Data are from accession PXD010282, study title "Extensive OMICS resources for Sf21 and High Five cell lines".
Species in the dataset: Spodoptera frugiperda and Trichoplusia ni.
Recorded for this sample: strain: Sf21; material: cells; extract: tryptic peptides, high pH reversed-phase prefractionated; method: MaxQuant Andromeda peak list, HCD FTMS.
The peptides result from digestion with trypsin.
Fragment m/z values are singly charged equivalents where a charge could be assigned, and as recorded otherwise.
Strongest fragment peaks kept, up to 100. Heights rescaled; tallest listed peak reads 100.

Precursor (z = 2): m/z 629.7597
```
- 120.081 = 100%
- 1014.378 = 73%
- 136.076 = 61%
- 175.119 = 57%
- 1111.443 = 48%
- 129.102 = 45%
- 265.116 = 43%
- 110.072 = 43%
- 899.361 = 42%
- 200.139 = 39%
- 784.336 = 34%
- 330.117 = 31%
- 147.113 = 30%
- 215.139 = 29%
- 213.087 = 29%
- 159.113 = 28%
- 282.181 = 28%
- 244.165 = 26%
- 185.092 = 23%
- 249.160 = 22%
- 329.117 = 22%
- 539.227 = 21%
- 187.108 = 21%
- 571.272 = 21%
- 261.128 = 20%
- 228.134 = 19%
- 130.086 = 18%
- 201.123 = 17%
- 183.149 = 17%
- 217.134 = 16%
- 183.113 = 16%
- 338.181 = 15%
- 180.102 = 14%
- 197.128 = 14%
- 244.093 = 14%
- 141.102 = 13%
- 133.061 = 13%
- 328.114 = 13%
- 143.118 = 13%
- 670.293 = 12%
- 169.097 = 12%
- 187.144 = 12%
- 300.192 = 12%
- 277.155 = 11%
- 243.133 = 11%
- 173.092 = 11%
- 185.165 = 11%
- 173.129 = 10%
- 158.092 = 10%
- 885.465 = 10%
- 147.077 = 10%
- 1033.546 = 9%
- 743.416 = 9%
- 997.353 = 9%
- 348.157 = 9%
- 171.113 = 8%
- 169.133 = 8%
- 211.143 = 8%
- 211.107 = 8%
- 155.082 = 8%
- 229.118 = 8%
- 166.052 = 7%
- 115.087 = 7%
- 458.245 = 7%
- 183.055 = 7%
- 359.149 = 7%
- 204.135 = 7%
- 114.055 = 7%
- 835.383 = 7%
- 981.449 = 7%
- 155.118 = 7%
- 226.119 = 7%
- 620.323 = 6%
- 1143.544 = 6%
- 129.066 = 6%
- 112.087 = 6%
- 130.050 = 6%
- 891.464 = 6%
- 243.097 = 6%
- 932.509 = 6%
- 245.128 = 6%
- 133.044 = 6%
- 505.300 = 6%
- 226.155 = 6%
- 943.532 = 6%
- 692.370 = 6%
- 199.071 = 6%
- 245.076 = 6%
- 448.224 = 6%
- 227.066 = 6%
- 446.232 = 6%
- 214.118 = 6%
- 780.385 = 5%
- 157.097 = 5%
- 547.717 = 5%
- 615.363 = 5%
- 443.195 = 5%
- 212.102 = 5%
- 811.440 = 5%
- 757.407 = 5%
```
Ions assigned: 120.081 immonium F; 136.076 immonium Y; 175.119 y1; 1111.443 y8; 899.361 y6; 784.336 y5; 539.227 y3-NH3; 217.134 a2; 338.181 y2; 328.114 int PDD; 670.293 y4; 158.092 y1-NH3; 112.087 immonium R-NH3; 245.128 b2; 547.717 y8-NH3 2+
What it could be:
#1 FPDDNNW[Dioxidation]YR - 0.90
Mods: dioxidation on W7
Calculated monoisotopic mass: 1257.5051 Da
Share of listed intensity explained: 28%
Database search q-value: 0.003
Order not shown by the fragments: N6-W7